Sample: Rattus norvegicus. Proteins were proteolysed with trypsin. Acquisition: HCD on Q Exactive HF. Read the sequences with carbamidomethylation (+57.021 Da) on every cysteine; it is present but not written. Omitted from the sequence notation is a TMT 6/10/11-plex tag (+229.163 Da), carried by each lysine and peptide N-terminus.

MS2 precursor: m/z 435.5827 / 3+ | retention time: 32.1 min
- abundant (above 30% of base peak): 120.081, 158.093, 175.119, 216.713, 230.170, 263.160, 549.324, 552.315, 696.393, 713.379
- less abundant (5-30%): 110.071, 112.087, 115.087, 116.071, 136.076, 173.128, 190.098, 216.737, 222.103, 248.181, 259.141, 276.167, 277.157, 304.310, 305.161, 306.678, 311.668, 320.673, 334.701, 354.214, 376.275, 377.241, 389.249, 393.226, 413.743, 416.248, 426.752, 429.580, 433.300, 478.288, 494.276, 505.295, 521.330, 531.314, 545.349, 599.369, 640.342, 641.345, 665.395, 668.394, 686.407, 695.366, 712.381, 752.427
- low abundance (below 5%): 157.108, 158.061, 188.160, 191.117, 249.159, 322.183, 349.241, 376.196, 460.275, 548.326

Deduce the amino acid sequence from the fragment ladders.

At charge 3+, a precursor m/z of 435.5827 gives a neutral mass of 1303.726 Da.

From a start of water plus a proton (19.018), the y ions read from the C-terminal end:
y1 175.119: +156.101 = R
y2 276.167: +101.048 = T
y3 389.249: +113.082 = L/I
y4 552.315: +163.066 = Y
y5 665.395: +113.080 = L/I
y6 752.427: +87.032 = S
What remains between the final y ion and the whole peptide (MH+)? 552.31 = maybe H + W, after taking off the terminal +229.16; order not shown

b series | from N-terminus | start H+ (1.007):
b1 416.248: +415.241 = W with the terminal +229.16
b3 640.342: +224.094 = maybe H + S; order not shown

b 416.248 plus y 752.427 differs from the neutral mass plus two protons by 137.07 = H

Calculated mass 1303.724 Da; matched peptide WHSIYITR. Telling L from I takes more than these masses.

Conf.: 99%
Labelled peaks:
110.071 → Imm-H
112.087 → Imm-R-17
136.076 → Imm-Y
157.108 → y_1-18
158.093 → y_1-17
175.119 → y_1
230.170 → whole tag
259.141 → y_2-17
276.167 → y_2
277.157 → b_2(2+)
311.668 → b_3-18(2+)
320.673 → b_3(2+)
389.249 → y_3
416.248 → b_1
429.580 → parent-18(3+)
552.315 → y_4
640.342 → b_3
665.395 → y_5
752.427 → y_6